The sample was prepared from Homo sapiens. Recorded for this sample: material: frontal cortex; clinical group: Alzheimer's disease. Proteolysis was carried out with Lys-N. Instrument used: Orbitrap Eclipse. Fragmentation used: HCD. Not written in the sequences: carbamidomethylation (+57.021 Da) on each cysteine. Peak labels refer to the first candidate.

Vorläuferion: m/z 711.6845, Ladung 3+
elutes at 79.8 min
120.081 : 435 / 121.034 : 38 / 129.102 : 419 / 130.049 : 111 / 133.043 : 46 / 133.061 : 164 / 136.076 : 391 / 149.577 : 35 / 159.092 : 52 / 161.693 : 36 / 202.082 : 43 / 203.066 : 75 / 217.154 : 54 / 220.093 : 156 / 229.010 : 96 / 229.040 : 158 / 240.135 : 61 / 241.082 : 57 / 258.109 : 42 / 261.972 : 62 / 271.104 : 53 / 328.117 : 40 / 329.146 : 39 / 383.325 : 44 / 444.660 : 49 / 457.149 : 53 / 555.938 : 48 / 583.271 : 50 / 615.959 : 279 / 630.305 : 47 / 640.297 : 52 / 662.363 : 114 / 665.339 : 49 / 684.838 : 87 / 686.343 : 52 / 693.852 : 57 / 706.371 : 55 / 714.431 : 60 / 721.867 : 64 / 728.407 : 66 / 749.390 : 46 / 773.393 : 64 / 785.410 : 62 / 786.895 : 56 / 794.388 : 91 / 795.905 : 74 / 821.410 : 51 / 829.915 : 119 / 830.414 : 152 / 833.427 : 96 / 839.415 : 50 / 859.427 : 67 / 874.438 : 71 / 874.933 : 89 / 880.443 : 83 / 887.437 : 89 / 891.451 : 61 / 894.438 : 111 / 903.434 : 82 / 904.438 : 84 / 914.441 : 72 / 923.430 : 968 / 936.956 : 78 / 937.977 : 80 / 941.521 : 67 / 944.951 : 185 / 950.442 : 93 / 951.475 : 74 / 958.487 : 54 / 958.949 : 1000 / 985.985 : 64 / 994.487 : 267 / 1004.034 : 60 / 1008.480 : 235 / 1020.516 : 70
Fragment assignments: y2 217.15, y13^2+ 773.39, y16^2+ 937.98, b1 130.05, b15^2+ 923.43, b16^2+ 958.95, b17^2+ 1008.48, b2-18 241.08, b3-18 328.12, b4-18 457.15, b11-18^2+ 684.84, b16-17^2+ 950.44, int(ADA) 258.11, imm C(cam) 133.04, imm W 159.09
Proposed peptide: (ac)-SESELGRKWDRCLADAVV (good, 90%)
Modified residues: acetylation on the N-terminus; Elemental formula: C90H145N27O31S; Calculated mass: 2132.0321 Da; Precursor mass error: -0.2 ppm; Share of listed intensity explained: 34%; Cleavages seen: 6 of 17; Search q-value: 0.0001; From protein: MICOS complex subunit MIC10 (MICOS10, Q5TGZ0); Location: 2-19; Taxon: Homo sapiens; Order not fixed by the main ion series: S3-L5, G6-D15